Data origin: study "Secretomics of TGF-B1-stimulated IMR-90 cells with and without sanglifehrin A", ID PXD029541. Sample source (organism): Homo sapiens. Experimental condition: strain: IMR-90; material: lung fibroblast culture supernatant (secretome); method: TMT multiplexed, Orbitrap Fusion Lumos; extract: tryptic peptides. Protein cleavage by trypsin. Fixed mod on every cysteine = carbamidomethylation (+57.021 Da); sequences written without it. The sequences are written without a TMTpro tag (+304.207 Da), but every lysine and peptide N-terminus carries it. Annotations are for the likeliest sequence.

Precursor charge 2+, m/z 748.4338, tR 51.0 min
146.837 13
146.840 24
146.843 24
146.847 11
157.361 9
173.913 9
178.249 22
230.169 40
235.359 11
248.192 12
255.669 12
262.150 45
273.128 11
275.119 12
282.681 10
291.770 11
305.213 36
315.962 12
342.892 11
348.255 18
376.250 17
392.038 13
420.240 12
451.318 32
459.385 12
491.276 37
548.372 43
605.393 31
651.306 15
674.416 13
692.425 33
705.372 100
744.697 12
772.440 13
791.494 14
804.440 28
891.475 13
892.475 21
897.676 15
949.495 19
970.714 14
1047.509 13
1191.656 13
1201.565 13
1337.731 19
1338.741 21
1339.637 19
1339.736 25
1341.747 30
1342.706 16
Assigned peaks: [(305.213, "cleaved tag"), (348.255, "a1"), (376.250, "b1"), (451.318, "y1"), (491.276, "b2"), (548.372, "y2"), (605.393, "y3"), (674.416, "y4-18"), (692.425, "y4"), (705.372, "b4"), (791.494, "y5"), (804.440, "b5"), (891.475, "b6")]
Candidate peptides:
1) ADVDVSGPK	firm
PTMs: only the fixed ones
Chemical formula: C53[13C]14H112N12[15N]4O21
Explained intensity: 40%
Organism: Homo sapiens
Measured neutral mass: 1494.853 Da
Order taken from the database: V3-D4